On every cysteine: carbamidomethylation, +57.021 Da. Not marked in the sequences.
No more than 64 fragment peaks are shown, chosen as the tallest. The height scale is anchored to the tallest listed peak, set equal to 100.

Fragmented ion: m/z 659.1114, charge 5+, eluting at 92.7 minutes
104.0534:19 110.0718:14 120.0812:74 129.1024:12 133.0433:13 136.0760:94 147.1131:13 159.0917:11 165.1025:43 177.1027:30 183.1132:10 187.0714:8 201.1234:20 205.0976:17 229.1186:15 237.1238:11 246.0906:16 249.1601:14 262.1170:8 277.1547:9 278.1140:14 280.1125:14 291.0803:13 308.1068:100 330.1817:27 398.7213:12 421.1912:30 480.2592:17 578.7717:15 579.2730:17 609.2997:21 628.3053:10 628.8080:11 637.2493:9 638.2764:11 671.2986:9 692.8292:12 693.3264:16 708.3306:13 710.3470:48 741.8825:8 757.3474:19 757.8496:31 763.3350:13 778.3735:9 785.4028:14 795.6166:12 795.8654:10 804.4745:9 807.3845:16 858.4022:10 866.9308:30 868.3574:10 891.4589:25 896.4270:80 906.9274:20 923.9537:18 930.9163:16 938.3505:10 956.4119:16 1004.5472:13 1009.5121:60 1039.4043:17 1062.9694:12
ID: LDSLHPDLIYNVSWNHN[Deamidated]GSLFCSACKDK
ID confidence: likely, 65%
Other possibilities: LDSLHPDLIYNVSWN[Deamidated]HNGSLFCSACKDK, long shot, 15%; other, long shot, 20%
The doubt is over which residue is modified.
Peak assignments for the leading candidate: [(110.0718, "immonium H"), (120.0812, "immonium F"), (129.1024, "y1-H2O"), (133.0433, "immonium C(cam)"), (136.0760, "immonium Y"), (147.1131, "y1"), (159.0917, "immonium W"), (201.1234, "a2"), (229.1186, "b2"), (421.1912, "LFC internal"), (708.3306, "y6"), (763.3350, "y19+++"), (778.3735, "b7"), (891.4589, "b8"), (956.4119, "y16++"), (1004.5472, "b9"), (1062.9694, "y18++")]

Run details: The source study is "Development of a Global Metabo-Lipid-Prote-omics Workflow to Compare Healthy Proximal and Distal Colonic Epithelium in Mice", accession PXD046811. Material from Mus musculus was analysed. Experimental condition: genotype: wild type; health: healthy. The proteins had been digested by trypsin. Mass spectrometer: Q Exactive HF-X. Fragmentation method: HCD.